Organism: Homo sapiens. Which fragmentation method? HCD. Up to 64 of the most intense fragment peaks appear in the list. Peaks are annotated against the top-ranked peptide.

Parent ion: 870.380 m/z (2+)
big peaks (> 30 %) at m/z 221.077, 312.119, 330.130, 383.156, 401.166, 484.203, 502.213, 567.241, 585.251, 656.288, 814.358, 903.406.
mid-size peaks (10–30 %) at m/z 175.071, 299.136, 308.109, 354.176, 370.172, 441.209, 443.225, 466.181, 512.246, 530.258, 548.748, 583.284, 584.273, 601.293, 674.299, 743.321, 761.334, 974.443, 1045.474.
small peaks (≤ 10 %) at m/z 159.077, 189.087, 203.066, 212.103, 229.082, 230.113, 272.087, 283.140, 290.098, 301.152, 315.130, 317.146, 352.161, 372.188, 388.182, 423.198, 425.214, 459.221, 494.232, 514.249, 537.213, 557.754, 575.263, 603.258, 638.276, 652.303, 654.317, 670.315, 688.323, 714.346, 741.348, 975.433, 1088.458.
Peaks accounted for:
b7-H2O	656.288
b4-H2O	383.156
b6-H2O	585.251
b4	401.166
b3-H2O	312.119
b5	502.213
b3	330.130
y2	221.077
b5-H2O	484.203
b9-H2O	814.358
b10	903.406
int. SS	175.071
y3	308.109
b11	974.443
b7	674.299
b8-H2O	743.321
y5	466.181
b8	761.334
b12	1045.474
y2-H2O	203.066
y3-H2O	290.098
b6	603.258
int. ASA-H2O	212.103
int. ASAA	301.152
y6	537.213
int. AS	159.077
b2	229.082
a6	575.263
int. SAAS	317.146
int. ASA	230.113
ID: [+42.0106]-ADTATTASAAAASAASASSD - almost certain
Modified residues: acetylation on the N-terminus
Elemental formula: C67H110N20O34
Monoisotopic mass: 1738.7493 Da
Matched intensity: 65%
Bonds covered: 14 of 19
Protein match: Sideroflexin-5 (SFXN5, Q8TD22)
Position in protein: 2-21
Taxon: Homo sapiens
Precursor neutral mass: 1738.745 Da
Residues whose order the peaks leave open: A1-D2, S13-A14, S16-A17, S19-D20